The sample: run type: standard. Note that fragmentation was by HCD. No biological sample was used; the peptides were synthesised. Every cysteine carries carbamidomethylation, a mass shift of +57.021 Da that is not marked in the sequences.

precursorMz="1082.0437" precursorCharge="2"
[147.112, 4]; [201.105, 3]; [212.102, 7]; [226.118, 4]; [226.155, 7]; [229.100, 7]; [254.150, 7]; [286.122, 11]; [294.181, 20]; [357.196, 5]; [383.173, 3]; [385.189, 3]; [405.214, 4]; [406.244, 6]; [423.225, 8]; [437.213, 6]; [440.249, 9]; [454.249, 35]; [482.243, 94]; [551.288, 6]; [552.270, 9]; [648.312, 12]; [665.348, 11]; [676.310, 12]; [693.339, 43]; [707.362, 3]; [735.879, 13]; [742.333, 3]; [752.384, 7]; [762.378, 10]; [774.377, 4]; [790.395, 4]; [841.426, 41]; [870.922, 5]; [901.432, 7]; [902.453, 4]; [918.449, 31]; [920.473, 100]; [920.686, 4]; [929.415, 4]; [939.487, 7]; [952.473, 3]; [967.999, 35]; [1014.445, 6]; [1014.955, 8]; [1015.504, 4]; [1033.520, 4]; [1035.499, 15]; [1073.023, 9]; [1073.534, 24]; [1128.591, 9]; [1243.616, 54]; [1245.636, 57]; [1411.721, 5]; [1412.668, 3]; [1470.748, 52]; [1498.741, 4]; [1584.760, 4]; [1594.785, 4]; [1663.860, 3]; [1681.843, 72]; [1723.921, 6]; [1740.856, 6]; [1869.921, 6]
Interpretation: PMGPVPNPQPIDPASLEEFK - confident, 99%
Elemental formula: C98H151N23O30S
Monoisotopic mass: 2162.0718 Da
Precursor error: +0.5 ppm
Measured neutral mass: 2162.073 Da
Order not fixed by the main ion series: P6-N7, P13-A14
Annotation:
147.112,y1
201.105,a2
212.102,internal-PN
226.118,internal-PQ
229.100,b2
254.150,internal-GPV
286.122,b3
294.181,y2
383.173,b4
385.189,internal-MGPV
405.214,y3-H2O
423.225,y3
437.213,internal-PNPQ
454.249,a5
482.243,b5
552.270,y4
665.348,y5
676.310,b7-NH3
693.339,b7
735.879,y13++
752.384,y6
790.395,b8
841.426,y15++
901.432,b9-NH3
918.449,b9
920.473,y8
939.487,y17++
967.999,y18++
1015.504,b10
1033.520,y19++
1035.499,y9
1073.534,p-NH3++
1128.591,b11
1243.616,b12
1245.636,y11
1470.748,y13
1498.741,b15
1594.785,b16-NH3
1681.843,y15
1740.856,b17
1869.921,b18